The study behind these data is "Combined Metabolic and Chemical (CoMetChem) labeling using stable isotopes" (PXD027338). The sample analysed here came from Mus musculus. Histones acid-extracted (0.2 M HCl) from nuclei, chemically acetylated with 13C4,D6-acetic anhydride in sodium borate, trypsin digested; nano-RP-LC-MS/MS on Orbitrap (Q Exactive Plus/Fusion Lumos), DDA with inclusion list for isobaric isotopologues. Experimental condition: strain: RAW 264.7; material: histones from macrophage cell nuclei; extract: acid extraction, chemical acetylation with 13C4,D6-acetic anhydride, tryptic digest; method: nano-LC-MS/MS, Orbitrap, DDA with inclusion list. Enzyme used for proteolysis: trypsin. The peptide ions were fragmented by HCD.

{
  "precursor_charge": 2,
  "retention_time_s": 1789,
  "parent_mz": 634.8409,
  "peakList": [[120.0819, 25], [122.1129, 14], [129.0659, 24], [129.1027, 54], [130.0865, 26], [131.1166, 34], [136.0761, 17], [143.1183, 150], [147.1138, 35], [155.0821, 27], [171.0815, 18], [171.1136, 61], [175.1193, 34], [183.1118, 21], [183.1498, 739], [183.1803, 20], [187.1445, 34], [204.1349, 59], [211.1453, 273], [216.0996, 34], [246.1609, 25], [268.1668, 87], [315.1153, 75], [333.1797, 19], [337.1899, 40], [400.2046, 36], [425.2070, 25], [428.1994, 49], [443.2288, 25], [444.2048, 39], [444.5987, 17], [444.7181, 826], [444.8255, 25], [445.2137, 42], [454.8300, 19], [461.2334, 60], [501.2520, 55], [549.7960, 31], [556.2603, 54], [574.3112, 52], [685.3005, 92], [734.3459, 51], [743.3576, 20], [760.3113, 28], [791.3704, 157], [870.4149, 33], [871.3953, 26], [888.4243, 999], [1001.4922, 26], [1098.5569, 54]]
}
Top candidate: AVPLPGC[+57.0215]IQEGK (0.99)
PTMs: carbamidomethylation on C7; Monoisotopic mass: 1267.6595 Da; Backbone bonds with an ion: 10 of 11; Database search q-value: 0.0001; Neutral mass: 1267.667 Da; Residues the ladder does not order: A1-V2
Fragment matches: y1 = 147.1138 | y2 = 204.1349 | y3 = 333.1797 | y4 = 461.2334 | y5 = 574.3112 | y6 = 734.3459 | y7 = 791.3704 | y8 = 888.4243 | y8++ = 444.7181 | y9 = 1001.4922 | y9++ = 501.2520 | y10 = 1098.5569 | b2 = 171.1136 | b3 = 268.1668 | y1-H2O = 129.1027 | y1-NH3 = 130.0865 | y4-H2O = 443.2288 | y4-NH3 = 444.2048 | y8-H2O = 870.4149 | y8-NH3 = 871.3953 | a2 = 143.1183 | PG internal = 155.0821 | PL-CO internal = 183.1498 | PL internal = 211.1453 | LPGC[+57.0215] internal = 428.1994 | PGC[+57.0215]IQE internal = 685.3005